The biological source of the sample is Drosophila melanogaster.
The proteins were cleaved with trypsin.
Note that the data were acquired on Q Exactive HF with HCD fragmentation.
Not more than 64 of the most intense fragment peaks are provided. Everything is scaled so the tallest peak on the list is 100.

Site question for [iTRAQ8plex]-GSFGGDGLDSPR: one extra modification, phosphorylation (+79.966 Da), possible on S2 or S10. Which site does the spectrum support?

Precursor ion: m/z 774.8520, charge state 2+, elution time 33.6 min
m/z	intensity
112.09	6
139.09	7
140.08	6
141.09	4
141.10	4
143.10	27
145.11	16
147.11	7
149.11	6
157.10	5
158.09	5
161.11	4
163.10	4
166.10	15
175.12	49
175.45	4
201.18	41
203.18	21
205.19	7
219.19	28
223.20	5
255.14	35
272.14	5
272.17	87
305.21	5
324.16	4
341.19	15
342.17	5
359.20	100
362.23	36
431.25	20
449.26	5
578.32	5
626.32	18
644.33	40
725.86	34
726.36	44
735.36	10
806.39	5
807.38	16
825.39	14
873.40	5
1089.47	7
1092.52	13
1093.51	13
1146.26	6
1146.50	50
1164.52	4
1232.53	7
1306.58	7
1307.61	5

The site of modification is S2; the peptide is [iTRAQ8plex]-GS[Phospho]FGGDGLDSPR. The signal assigned to y3 at 359.20, y6 at 644.33 and y9 at 873.40 is compatible with S2 and not with S10.

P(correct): 99%
Peak annotations:
112.09,imm(R-NH3)
158.09,y1-NH3
175.12,y1
255.14,y2-NH3
272.17,y2
305.21,whole tag
341.19,y3-H2O
342.17,y3-NH3
359.20,y3
362.23,b1
431.25,b2-H3PO4
578.32,b3-H3PO4
626.32,y6-H2O
644.33,y6
725.86,prec-H3PO4++
726.36,prec-H3PO4++ M+1
807.38,b6-H3PO4
873.40,y9
1092.52,b9-H3PO4